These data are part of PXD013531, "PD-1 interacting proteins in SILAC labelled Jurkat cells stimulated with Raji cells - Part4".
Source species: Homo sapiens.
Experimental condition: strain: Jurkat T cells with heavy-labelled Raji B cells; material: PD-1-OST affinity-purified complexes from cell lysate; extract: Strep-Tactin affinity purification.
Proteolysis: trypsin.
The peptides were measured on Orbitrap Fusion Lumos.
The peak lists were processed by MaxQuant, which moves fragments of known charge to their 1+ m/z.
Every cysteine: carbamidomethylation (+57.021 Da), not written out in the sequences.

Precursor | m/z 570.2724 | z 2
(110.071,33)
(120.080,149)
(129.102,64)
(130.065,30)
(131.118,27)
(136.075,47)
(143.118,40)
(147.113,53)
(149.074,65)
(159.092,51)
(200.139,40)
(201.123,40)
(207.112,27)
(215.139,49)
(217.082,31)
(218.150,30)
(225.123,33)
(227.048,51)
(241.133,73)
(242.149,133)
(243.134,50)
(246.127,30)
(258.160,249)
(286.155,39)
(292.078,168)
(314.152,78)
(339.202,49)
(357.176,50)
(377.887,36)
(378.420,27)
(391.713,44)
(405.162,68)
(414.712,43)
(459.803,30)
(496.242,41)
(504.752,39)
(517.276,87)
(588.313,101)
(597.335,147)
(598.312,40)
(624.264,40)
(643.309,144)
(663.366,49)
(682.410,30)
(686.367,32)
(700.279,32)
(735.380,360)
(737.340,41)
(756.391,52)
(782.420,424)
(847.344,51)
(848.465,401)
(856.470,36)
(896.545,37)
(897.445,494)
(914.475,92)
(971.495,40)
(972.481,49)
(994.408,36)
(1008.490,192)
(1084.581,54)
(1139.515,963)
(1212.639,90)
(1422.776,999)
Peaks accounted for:
  517.28 y4
  588.31 y5
  735.38 y6
  848.47 y7
  1008.49 y8
  504.75 y8++
  292.08 b2
  405.16 b3
  496.24 y8-NH3++
  120.08 F immonium
Putative peptide: MCLFAGFQR[+10.0083] [almost certain]
Formula: C44[13C]6H76N10[15N]4O12S2
Calculated monoisotopic mass: 1138.5291 Da
Precursor mass error: +1.0 ppm
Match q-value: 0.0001
Source protein: Heterogeneous nuclear ribonucleoprotein U (HNRNPU, Q00839)
Protein positions: 593-601
Taxon: Homo sapiens
Neutral mass: 1138.530 Da
Residues the ladder does not order: G6-R9